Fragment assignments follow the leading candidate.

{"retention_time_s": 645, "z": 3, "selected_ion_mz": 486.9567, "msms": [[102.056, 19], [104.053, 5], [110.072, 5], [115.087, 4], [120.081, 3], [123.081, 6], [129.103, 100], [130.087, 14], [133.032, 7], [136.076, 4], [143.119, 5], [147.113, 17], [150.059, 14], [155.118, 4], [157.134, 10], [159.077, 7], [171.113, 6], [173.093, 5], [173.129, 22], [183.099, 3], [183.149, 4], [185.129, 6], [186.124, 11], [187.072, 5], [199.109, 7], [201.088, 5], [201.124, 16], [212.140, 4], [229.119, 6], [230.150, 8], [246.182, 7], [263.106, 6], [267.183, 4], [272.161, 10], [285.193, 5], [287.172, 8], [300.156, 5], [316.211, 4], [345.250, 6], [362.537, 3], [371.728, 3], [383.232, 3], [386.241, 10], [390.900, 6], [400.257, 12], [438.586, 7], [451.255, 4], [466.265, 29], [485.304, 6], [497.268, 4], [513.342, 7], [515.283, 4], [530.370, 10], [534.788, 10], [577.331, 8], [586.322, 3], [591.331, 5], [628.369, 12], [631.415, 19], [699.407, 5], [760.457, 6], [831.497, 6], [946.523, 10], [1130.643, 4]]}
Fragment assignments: 147.113 is y1, 246.182 is y2, 345.250 is y3, 173.129 is y3++, 530.370 is y5, 631.415 is y6, 316.211 is y6++, 760.457 is y7, 831.497 is y8, 946.523 is y9, 1130.643 is y11, 230.150 is b2, 400.257 is b4, 513.342 is b5, 628.369 is b6, 699.407 is b7, 129.103 is y1-H2O, 130.087 is y1-NH3, 371.728 is y7-H2O++, 212.140 is b2-H2O, 383.232 is b4-NH3, 272.161 is internal TVA, 285.193 is internal GKV, 287.172 is internal TGK, 300.156 is internal AID, 386.241 is internal TGKV, 102.056 is Imm-E
ID: KTVAIDAETGKVVK
Match confidence: 99%
PTMs: none
Precursor error: +2.0 ppm
Share of listed intensity explained: 58%
Bonds covered: 11 of 13
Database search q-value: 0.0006
Protein: PepSY domain-containing protein (NITMOv2_2572, A0A0K2GDF8)
Residues: 79-92
Species: Nitrospira moscoviensis
Residues whose order the peaks leave open: K1-T2, G10-K11

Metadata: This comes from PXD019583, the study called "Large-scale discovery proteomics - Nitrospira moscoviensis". Origin (species): Nitrospira moscoviensis. Recorded for this sample: strain: M-1; genome: NZ_CP011801.1; material: cells; medium: NOB mineral salts medium with nitrite; setting: membrane bioreactor, steady state; extract: membrane protein fraction (DDM solubilised). Digestion was done with chymotrypsin. The instrument in this experiment was Q Exactive.